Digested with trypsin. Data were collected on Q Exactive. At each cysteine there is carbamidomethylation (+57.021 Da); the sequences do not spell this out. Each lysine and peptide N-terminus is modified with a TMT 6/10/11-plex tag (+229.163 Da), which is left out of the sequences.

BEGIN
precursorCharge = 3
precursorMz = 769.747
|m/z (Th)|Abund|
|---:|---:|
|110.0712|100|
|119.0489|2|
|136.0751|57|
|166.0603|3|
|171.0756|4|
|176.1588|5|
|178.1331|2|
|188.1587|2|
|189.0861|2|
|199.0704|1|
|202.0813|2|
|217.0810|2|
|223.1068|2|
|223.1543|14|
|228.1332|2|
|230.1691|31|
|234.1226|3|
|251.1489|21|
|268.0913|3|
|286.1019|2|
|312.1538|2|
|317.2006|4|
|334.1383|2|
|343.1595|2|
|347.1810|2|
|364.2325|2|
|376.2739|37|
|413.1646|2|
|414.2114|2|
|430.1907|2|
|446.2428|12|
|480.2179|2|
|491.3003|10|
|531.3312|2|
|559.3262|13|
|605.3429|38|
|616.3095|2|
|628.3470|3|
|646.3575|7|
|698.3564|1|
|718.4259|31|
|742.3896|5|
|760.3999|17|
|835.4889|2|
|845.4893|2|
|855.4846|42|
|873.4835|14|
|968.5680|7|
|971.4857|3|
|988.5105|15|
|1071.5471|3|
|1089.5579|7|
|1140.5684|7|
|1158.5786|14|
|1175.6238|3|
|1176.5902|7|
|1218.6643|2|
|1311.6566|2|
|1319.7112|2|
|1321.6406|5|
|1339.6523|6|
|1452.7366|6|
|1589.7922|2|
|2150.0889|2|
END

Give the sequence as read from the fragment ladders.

Given a precursor m/z of 769.747 and a charge of 3+, the neutral mass equals 2306.219 Da.

The y ions, taken from the C-terminus, build up from water plus a proton (19.018):
y1 376.2739: +357.2561 = K(+229.16)
y2 491.3003: +115.0264 = D
y3 605.3429: +114.0426 = N
y4 718.4259: +113.0830 = L/I
y5 855.4846: +137.0587 = H
y6 968.5680: +113.0834 = L/I
y8 1218.6643: +250.0963 = possibly S + Y
y9 1319.7112: +101.0469 = T
What is left from the last y ion to MH+: 987.52 = an open gap

Start at 1.007 (a proton) and follow the b series from the N-terminus:
b1 317.2006: +316.1933 = S with the terminal +229.16
b2 446.2428: +129.0422 = E
b3 559.3262: +113.0834 = L/I
b4 646.3575: +87.0313 = S
b5 760.3999: +114.0424 = N
b6 873.4835: +113.0836 = L/I
b7 988.5105: +115.0270 = D
b8 1089.5579: +101.0474 = T
b9 1176.5902: +87.0323 = S
b10 1339.6523: +163.0621 = Y
b11 1452.7366: +113.0843 = L/I
b12 1589.7922: +137.0556 = H

Assigned peptide SEISNLDTSYLHLNDK, theoretical mass 2306.216 Da. Caveat: nothing in these steps tells L from I.

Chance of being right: 0.99
Annotation: 376.2739 = y1, 491.3003 = y2, 605.3429 = y3, 718.4259 = y4, 855.4846 = y5, 968.5680 = y6, 1218.6643 = y8, 1319.7112 = y9, 317.2006 = b1, 446.2428 = b2, 559.3262 = b3, 646.3575 = b4, 760.3999 = b5, 873.4835 = b6, 988.5105 = b7, 1089.5579 = b8, 1176.5902 = b9, 1339.6523 = b10, 1452.7366 = b11, 1589.7922 = b12, 628.3470 = b4-H2O, 742.3896 = b5-H2O, 971.4857 = b7-NH3, 1071.5471 = b8-H2O, 1158.5786 = b9-H2O, 1321.6406 = b10-H2O, 531.3312 = a3, 845.4893 = a6, 1311.6566 = a10, 171.0756 = internal TS-H2O, 189.0861 = internal TS, 199.0704 = internal DT-H2O, 202.0813 = internal SN, 217.0810 = internal DT, 223.1543 = internal LH-CO, 228.1332 = internal NL, 251.1489 = internal LH, 343.1595 = internal NLD, 364.2325 = internal LHL, 414.2114 = internal YLH, 430.1907 = internal SNLD, 480.2179 = internal HLND, 110.0712 = immonium H, 136.0751 = immonium Y, 230.1691 = cleaved tag